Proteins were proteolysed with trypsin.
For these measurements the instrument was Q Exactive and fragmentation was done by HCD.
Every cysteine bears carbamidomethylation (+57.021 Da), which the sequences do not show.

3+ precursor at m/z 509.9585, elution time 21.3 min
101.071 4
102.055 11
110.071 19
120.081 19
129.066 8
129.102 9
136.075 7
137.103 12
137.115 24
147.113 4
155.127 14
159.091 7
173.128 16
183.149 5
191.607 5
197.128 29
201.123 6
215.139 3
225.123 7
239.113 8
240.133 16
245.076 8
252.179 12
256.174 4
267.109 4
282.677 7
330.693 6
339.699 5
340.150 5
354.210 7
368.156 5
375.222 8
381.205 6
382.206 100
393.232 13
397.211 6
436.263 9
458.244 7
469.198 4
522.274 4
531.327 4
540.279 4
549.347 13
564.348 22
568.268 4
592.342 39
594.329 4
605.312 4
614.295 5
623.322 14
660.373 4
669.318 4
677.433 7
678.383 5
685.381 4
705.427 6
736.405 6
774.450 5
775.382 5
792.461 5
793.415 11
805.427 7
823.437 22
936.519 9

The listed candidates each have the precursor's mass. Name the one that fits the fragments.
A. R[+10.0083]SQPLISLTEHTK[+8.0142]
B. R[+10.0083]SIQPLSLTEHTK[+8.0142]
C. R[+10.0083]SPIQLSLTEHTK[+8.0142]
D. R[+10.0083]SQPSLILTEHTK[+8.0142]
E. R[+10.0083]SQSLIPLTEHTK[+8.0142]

A, i.e. R[+10.0083]SQPLISLTEHTK[+8.0142]. Series b and y, matched ions: 14 for A, 11 for B, 11 for C, 10 for D and 9 for E.

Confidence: firm, 99%
Fragment assignments: 101.07 immonium Q, 102.06 immonium E, 110.07 immonium H, 137.12 y1-H2O, 155.13 y1, 173.13 IS-CO internal, 191.61 b3 2+, 197.13 LT-H2O internal, 201.12 IS internal, 215.14 LT internal, 239.11 HT internal, 240.13 b4 2+, 256.17 y2, 267.11 EH internal, 354.21 a3, 368.16 TEH internal, 375.22 y3-H2O, 382.21 b3, 393.23 y3, 522.27 y4, 564.35 a5, 592.34 b5, 605.31 y5-H2O, 623.32 y5, 677.43 a6, 705.43 b6, 736.41 y6, 774.45 b7-H2O, 792.46 b7, 805.43 y7-H2O, 823.44 y7, 936.52 y8